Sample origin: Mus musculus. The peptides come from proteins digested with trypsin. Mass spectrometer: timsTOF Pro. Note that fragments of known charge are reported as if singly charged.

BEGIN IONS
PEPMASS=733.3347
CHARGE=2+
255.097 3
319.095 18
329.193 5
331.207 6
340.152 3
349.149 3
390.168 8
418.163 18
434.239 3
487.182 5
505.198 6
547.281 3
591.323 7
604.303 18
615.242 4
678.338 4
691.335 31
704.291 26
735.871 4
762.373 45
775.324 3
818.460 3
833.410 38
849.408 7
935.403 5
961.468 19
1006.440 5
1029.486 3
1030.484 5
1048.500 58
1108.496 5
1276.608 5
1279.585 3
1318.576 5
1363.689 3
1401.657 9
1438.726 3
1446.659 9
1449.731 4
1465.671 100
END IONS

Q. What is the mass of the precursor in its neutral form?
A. Result 1464.655 Da; calc: (m/z − 1.00728) × 2.

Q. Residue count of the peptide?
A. The peptide has 14 residues.

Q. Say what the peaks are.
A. y3 +GVR = 331.207; y5 +TD = 547.281; y6 +G = 604.303; y7 +S = 691.335; y8 +A = 762.373; y9 +A = 833.410; y10 +Q = 961.468; y11 +S = 1048.500; y13 +EV = 1276.608; b2 +(+42.01)-M(+15.99)E = 319.095; b3 +V = 418.163; b4 +S = 505.198; b6 +QA = 704.291; b7 +A = 775.324; y11-H2O = 1030.484; b2-CH4SO = 255.097; b4-H2O = 487.182; b5-H2O = 615.242; a3 = 390.168

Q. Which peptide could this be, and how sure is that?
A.
- (+42.01)-M(+15.99)EVSQAASGTDGVR | 0.99

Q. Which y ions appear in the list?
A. y3, y5, y6, y7, y8, y9, y10, y11 and y13.

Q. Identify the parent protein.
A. Sarcoplasmic/endoplasmic reticulum calcium ATPase regulator ARLN (Arln, Q99M08), residues 1 to 14.

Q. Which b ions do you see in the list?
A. b2, b3, b4, b6 and b7.

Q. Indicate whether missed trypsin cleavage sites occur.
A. No site was missed.